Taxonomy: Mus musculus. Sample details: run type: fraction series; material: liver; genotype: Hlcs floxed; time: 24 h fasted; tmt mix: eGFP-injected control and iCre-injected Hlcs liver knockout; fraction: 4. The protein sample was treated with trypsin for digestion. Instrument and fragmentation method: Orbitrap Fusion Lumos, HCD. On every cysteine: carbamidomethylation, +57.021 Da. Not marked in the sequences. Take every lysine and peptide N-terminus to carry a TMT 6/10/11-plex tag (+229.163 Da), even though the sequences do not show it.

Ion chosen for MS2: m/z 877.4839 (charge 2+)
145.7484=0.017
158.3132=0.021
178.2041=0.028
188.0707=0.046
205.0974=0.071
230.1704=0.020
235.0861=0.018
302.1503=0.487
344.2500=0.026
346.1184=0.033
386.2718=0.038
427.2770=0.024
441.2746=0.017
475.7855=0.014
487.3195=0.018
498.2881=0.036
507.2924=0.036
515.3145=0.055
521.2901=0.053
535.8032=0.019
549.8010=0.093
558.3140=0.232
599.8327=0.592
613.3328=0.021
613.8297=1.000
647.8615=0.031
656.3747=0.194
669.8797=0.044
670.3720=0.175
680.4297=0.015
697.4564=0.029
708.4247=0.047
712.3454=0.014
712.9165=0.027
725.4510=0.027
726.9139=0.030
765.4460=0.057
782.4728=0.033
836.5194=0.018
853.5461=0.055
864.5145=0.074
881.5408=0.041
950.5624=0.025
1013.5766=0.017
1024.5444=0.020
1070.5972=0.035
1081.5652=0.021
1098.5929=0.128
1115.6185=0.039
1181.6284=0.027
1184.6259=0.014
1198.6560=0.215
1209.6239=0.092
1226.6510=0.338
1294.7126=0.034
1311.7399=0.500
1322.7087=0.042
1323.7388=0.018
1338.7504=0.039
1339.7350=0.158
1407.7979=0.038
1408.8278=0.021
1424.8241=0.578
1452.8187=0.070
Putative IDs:
- REPIGVCGQIIPW - very strong
Molecular formula: C77[13C]4H129N20[15N]O20S
Precursor error: -0.9 ppm
Cleavages seen: 11 of 12
Precursor neutral mass: 1752.953 Da
Order taken from the database: P3-I4
Peak labels: y1 = 205.10, intact tag = 230.17, y2 = 302.15, int. CGQ = 346.12, b1 = 386.27, b6++ = 441.27, a2 = 487.32, b2-NH3 = 498.29, b2 = 515.31, b7++ = 521.29, b8++ = 549.80, b9++ = 613.83, y5 = 656.37, b10++ = 670.37, a4 = 697.46, b4-NH3 = 708.42, b4 = 725.45, b11++ = 726.91, b5-NH3 = 765.45, b5 = 782.47, a6 = 853.55, b6-NH3 = 864.51, b6 = 881.54, b7-NH3 = 1024.54, a8 = 1070.60, b8-NH3 = 1081.57, b8 = 1098.59, a9 = 1198.66, b9-NH3 = 1209.62, b9 = 1226.65, a10 = 1311.74, b10-NH3 = 1322.71, b10 = 1339.74, a11 = 1424.82, b11 = 1452.82